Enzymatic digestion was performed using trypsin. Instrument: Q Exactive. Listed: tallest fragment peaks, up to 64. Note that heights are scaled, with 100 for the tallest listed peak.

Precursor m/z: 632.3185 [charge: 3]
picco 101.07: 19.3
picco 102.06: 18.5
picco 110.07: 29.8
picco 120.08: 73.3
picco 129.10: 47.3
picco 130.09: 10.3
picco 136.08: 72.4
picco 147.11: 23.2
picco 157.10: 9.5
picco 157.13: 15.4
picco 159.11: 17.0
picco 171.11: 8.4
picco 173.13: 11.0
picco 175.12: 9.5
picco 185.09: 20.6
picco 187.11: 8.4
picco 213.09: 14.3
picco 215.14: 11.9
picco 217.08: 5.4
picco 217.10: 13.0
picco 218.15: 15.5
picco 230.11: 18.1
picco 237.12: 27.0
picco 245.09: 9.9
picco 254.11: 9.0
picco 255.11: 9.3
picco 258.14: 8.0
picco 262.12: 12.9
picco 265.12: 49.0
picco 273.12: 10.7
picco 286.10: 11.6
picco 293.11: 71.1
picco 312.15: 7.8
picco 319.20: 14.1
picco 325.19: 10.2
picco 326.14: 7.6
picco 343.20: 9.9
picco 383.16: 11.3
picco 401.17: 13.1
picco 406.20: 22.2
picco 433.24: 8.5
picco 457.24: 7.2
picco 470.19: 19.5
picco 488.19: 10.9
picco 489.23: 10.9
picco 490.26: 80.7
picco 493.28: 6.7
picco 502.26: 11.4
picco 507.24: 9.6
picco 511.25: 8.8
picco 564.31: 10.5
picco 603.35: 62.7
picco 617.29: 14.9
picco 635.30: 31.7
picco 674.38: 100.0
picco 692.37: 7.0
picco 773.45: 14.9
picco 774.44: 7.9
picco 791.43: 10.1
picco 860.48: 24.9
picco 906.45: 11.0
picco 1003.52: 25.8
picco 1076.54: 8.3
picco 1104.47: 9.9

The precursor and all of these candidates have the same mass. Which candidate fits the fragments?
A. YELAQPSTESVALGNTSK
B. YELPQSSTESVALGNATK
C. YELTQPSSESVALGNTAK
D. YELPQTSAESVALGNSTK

C, that is, YELTQPSSESVALGNTAK. Matched b and y ions by option: 3 for A, 10 for B, 13 for C and 4 for D.

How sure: almost certain, 99%
Ions assigned: y1 (147.11) | y2 (218.15) | y3 (319.20) | y4 (433.24) | y5 (490.26) | y6 (603.35) | y7 (674.38) | y8 (773.45) | y9 (860.48) | b2 (293.11) | b3 (406.20) | b4 (507.24) | b5 (635.30) | y1-18 (129.10) | y1-17 (130.09) | y5-17^2 (237.12) | b4-18 (489.23) | b5-18 (617.29) | b10-18 (1104.47) | a2 (265.12) | int. PS-28 (157.10) | int. SV-28 (159.11) | int. VA (171.11) | int. PS (185.09) | int. SV (187.11) | int. LT (215.14) | int. TQ (230.11) | int. GNT-18 (255.11) | int. SVA (258.14) | int. GNT (273.12) | int. LTQ-18 (325.19) | int. LTQ (343.20) | int. PSSE (401.17) | int. PSSES (488.19) | imm. Q (101.07) | imm. E (102.06) | imm. Y (136.08)